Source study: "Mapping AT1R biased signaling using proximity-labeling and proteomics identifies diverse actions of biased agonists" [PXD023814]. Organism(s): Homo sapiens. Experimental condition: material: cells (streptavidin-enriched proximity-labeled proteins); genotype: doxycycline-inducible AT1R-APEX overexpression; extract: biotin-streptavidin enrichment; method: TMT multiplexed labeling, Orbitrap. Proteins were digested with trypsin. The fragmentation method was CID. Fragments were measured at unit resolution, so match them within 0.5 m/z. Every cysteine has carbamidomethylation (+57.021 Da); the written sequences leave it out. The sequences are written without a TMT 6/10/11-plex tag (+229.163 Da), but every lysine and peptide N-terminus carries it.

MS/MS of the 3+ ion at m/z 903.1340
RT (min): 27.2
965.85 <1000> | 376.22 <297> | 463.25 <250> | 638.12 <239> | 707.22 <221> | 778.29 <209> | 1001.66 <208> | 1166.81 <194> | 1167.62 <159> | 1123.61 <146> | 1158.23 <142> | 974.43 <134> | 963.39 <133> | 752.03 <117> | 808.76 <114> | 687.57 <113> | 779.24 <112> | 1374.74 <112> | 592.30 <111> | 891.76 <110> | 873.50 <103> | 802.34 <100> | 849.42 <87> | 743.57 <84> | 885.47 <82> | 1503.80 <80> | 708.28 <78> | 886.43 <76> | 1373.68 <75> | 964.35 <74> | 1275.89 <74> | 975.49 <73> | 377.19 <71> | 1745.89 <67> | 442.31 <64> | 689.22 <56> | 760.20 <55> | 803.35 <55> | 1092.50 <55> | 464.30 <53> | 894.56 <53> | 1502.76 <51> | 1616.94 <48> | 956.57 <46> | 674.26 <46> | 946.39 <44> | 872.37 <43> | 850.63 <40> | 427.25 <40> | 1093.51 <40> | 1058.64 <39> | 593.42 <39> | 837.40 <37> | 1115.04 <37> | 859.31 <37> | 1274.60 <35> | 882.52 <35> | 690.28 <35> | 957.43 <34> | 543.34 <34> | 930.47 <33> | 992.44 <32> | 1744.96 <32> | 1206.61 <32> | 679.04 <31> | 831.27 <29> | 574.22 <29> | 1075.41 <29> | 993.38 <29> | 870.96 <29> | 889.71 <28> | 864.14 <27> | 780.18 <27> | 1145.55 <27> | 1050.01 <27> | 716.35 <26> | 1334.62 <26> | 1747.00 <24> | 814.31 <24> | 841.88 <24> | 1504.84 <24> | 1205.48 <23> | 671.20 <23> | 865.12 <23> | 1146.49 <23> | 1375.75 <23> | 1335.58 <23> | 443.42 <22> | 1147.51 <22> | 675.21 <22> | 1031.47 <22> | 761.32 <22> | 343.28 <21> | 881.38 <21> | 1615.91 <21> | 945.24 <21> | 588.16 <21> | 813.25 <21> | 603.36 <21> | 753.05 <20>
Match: LVTMQTAGNEVELENAADESK
Match confidence: 0.99
PTMs: only the fixed ones | Formula: C108[13C]8H193N27[15N]2O42S | Theoretical neutral mass: 2706.3788 Da | Mass error: +0.5 ppm | Matched intensity: 62% | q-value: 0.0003 | Protein's organism: Homo sapiens | Measured neutral mass: 2706.380 Da | Stretches of unproven order: T6-A7
Marked peaks: y1 (376.22), y2 (463.25), y3 (592.30), y4 (707.22), y5 (778.29), y6 (849.42), y7 (963.39), y8 (1092.50), y9 (1205.48), y10 (1334.62), b1 (343.28), b2 (442.31), b3 (543.34), b4 (674.26), b5 (802.34), b7 (974.43), b8 (1031.47), b9 (1145.55), b10 (1274.60), b10(2+) (638.12), b11 (1373.68), b11(2+) (687.57), b12 (1502.76), b12(2+) (752.03), b13 (1615.91), b13(2+) (808.76), b16(2+) (965.85), b20(2+) (1166.81), y3-H2O (574.22), y4-H2O (689.22), y8-NH3 (1075.41), b6-H2O (885.47), y1 13C (377.19), b2 13C (443.42), y2 13C (464.30), y3 13C (593.42), b4 13C (675.21), y5 13C (779.24), b5 13C (803.35), y7 13C (964.35), b7 13C (975.49), y8 13C (1093.51), b9 13C (1146.49), y10 13C (1335.58)